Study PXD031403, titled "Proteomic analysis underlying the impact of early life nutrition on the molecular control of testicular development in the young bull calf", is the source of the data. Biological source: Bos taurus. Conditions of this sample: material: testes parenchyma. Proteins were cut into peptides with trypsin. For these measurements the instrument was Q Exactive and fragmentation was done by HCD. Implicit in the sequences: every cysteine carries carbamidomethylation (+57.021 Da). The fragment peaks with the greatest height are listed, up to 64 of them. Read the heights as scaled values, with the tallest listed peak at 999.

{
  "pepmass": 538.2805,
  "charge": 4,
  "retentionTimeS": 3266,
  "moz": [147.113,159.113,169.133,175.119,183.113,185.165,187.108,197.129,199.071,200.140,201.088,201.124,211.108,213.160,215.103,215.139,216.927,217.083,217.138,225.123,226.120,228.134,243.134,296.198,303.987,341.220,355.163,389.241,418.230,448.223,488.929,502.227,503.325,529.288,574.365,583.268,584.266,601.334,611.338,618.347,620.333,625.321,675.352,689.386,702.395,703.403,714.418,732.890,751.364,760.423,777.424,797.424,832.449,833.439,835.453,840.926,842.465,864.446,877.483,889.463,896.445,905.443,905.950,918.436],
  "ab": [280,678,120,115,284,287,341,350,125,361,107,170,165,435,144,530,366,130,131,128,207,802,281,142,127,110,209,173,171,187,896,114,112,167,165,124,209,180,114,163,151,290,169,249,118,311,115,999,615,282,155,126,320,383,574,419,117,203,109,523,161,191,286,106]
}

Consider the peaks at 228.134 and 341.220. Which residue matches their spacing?
The peaks are 113.086 apart, matching leucine or isoleucine (L/I) with residue mass 113.084.

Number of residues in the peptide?
The peptide is 19 residues long.

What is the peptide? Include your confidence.
INLESEPQEFKPIGAAHNR
Conf.: firm, 99%

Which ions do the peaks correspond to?
y1 (175.119); y6 (625.321); y8 (835.453); y8++ (418.230); y11++ (620.333); y13++ (732.890); y13+++ (488.929); y15++ (840.926); y16++ (905.443); b2 (228.134); b3 (341.220); y12-H2O++ (675.352); y16-H2O++ (896.445); b2-NH3 (211.108); a2 (200.140); internal EPQ (355.163); internal PQEF (502.227); y16++ iso1 (905.950)
Probable second peptide in the scan: SVEAAAELSAK [z=2] - y1 (147.113); b2 (187.108); y6 (618.347); y7 (689.386); y8 (760.423); y9 (889.463)